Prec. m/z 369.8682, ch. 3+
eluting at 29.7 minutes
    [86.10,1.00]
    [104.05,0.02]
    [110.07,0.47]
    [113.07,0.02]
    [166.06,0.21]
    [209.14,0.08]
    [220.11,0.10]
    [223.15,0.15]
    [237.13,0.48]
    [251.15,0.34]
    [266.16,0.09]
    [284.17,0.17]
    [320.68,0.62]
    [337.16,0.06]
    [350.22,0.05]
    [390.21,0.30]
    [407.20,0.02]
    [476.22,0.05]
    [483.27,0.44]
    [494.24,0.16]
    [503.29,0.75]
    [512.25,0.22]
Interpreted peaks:
284.17 y2 +HK
483.27 y4 +AQ
251.15 b2 +HI
512.25 b5 +SSS
266.16 y2-H2O
407.20 b4-H2O
494.24 b5-H2O
223.15 a2
337.16 int AQH
86.10 imm L/I
110.07 imm H
Best candidate: HISSSIAQHK, probability 90%
Mods: none
Intensity explained: 54%
Species: Pseudomonas putida
Stretches of unproven order: H1-I2, A7-Q8, H9-K10

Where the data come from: The sample was prepared from Pseudomonas putida KT2440. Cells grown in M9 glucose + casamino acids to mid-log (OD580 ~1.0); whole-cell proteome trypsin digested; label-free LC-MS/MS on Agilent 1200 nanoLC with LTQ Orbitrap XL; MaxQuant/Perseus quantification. The peptides result from digestion with trypsin. Source instrument: LTQ Orbitrap XL.